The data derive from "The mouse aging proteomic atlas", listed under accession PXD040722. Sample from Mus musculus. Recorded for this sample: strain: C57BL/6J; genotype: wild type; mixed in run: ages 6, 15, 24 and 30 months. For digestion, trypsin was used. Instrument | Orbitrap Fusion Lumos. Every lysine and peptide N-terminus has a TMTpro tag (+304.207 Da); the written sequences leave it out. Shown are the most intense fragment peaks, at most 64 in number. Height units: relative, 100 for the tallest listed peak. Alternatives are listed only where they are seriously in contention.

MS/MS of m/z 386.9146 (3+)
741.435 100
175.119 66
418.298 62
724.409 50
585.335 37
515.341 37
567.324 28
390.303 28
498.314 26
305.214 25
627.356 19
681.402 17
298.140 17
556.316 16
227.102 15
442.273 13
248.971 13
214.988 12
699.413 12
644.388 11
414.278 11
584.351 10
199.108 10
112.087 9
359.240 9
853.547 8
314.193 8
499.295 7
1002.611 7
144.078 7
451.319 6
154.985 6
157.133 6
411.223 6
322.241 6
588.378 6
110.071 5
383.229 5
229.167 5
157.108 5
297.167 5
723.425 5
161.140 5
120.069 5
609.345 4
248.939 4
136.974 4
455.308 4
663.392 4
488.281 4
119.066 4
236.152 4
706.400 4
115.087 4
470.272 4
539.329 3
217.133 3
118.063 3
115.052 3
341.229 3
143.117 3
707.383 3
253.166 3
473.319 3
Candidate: IPEAIRR, unlikely; or IPEALRR, unlikely
Leucine and isoleucine cannot be told apart here.
Marked peaks (top candidate): 741.435 = y_6, 175.119 = y_1, 418.298 = b_1, 724.409 = y_6-NH3, 515.341 = y_4, 567.324 = int. PEAIR, 390.303 = a_1, 498.314 = y_4-NH3, 305.214 = cleaved tag, 627.356 = y_5-NH3, 298.140 = int. PEA, 227.102 = int. PE, 644.388 = b_3, 199.108 = int. PE-CO, 112.087 = immonium R-NH3, 314.193 = y_2-NH3, 411.223 = int. PEAI, 157.108 = y_1-H2O, 723.425 = y_6-H2O, 470.272 = int. EAIR, 341.229 = int. AIR